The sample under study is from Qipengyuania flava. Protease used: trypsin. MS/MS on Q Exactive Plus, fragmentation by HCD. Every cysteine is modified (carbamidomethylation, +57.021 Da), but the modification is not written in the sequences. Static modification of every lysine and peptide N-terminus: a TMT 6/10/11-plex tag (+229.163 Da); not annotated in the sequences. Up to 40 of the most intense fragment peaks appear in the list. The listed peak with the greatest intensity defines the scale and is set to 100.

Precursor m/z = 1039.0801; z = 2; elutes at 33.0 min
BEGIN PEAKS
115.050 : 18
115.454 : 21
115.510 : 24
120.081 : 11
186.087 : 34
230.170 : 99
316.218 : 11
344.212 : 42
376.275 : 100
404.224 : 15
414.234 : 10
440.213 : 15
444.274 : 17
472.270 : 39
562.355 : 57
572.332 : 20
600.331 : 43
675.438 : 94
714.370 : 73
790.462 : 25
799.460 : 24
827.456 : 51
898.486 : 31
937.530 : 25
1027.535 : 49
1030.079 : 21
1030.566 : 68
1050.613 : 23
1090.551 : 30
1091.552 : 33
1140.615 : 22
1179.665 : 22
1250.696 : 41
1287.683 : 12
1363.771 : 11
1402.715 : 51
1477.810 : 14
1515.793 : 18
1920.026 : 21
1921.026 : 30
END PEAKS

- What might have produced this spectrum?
  * NQQNIAELFDLWK: 99%

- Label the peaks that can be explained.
  376.275 y1
230.170 intact tag
675.438 y3
714.370 b4
1030.566 prec-NH3^2
562.355 y2
1402.715 b10
827.456 b5
1027.535 b7
600.331 b3
344.212 b1
1250.696 y8
472.270 b2
898.486 b6
790.462 y4
937.530 y5
799.460 a5
1050.613 y6
1140.615 b8
1179.665 y7
1030.079 prec-H2O^2
572.332 a3
1515.793 b11
444.274 a2
1477.810 y10
1287.683 b9
120.081 imm. F
316.218 a1
1363.771 y9

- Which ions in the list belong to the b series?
  b1, b2, b3, b4, b5, b6, b7, b8, b9, b10 and b11.

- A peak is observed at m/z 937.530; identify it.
  The ion observed at m/z 937.530 is y5. It represents the last 5 residues (FDLWK), charge 1+.